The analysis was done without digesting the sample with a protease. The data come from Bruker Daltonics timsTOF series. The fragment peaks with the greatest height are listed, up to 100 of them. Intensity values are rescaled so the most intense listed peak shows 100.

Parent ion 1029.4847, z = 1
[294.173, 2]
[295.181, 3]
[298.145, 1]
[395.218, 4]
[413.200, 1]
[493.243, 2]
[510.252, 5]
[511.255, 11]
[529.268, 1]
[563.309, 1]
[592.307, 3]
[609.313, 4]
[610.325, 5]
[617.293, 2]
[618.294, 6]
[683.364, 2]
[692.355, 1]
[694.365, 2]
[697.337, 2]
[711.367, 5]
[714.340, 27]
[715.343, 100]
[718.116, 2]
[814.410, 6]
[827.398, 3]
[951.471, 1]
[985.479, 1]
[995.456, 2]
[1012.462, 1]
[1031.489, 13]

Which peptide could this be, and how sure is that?
ESVPPVTDW
Conf.: very high

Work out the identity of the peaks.
413.200: b4 | 510.252: b5 | 617.293: y5 | 692.355: b7-H2O | 714.340: y6 | 1012.462: precursor-NH3